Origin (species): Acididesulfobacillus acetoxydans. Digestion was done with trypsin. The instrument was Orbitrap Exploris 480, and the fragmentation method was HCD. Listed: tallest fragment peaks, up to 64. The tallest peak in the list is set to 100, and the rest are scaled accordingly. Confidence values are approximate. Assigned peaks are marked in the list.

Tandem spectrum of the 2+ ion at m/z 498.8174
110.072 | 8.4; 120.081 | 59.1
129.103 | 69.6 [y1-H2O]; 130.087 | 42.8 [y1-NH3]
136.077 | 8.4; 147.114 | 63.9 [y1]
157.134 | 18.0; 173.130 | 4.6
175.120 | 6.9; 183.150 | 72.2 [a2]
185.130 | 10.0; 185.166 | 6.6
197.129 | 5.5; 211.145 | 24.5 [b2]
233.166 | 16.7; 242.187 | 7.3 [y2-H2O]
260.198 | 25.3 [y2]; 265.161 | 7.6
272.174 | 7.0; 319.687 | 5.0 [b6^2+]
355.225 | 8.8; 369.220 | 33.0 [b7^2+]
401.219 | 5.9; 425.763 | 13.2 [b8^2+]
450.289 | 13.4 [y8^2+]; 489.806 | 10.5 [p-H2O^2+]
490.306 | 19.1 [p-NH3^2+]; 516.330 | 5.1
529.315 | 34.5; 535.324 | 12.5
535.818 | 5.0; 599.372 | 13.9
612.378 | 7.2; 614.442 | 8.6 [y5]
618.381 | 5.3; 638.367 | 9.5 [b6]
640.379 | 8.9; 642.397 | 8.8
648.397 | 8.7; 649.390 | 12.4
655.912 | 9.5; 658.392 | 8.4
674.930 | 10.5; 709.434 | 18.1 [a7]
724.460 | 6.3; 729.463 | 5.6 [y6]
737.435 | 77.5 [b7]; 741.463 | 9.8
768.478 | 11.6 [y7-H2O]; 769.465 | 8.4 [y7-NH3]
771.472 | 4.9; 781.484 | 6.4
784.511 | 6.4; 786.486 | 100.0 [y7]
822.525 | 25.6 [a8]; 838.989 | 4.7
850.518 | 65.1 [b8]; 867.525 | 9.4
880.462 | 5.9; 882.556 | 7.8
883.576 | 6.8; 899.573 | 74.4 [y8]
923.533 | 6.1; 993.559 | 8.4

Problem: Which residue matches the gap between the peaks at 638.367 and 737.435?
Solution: Subtraction gives 99.068, which matches the residue mass of valine (V) (99.068).

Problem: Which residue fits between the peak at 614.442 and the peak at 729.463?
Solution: The gap amounts to 115.021; the matching residue is aspartate (D) at residue mass 115.027.

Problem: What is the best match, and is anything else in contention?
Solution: PLGDRVVIK
Reliability: 99%
Competing matches: -

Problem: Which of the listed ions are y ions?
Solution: y1, y2, y5, y6, y7 and y8.

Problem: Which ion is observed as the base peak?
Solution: mz=786.486; ion=y7; description=the last 7 residues (GDRVVIK), charge 1+

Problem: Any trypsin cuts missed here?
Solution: 1, after R5.

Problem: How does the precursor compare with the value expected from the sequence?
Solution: m/z calculated: 498.8137. Resulting error: +7.5 ppm.